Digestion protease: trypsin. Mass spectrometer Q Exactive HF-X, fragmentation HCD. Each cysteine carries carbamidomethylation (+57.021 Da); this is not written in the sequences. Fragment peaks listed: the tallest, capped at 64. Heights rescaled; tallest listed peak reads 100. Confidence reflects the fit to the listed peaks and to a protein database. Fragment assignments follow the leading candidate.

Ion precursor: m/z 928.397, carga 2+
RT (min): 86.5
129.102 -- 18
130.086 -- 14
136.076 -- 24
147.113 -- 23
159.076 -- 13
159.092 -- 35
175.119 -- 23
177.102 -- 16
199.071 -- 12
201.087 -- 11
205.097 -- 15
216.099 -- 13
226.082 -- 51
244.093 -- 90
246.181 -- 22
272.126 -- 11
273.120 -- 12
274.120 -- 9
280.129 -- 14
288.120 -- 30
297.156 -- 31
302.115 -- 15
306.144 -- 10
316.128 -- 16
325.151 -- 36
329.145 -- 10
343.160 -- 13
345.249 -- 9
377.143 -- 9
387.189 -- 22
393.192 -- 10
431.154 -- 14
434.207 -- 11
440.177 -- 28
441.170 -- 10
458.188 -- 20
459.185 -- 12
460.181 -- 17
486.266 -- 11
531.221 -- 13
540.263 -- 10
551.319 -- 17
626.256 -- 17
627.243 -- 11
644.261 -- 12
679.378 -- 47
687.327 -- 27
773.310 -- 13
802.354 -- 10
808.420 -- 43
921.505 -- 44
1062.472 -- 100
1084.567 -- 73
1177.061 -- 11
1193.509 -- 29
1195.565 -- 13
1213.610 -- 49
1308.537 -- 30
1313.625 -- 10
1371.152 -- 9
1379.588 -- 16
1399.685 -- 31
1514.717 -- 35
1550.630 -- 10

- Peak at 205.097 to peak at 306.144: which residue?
  That is a gap of 101.047, so it matches threonine (T) (residue mass 101.048).

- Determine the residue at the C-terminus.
  Arginine (R)

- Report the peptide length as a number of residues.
  Residue count: 16.

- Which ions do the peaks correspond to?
  136.076 [imm. Y] | 175.119 [y1] | 177.102 [a2] | 205.097 [b2] | 273.120 [internal TGN] | 306.144 [b3] | 393.192 [y3] | 460.181 [b5-NH3] | 531.221 [b6-NH3] | 540.263 [y4] | 687.327 [y5] | 802.354 [y6] | 1062.472 [y8] | 1193.509 [y9] | 1308.537 [y10] | 1379.588 [y11] | 1550.630 [y13]

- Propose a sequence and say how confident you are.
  {"GFTGNADMPYDFFMSR": "99%"}

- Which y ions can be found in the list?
  y1, y3, y4, y5, y6, y8, y9, y10, y11 and y13.

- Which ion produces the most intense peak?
  The peak at m/z 1062.472 is assigned to y8, which represents the last 8 residues (PYDFFMSR), charge 1+.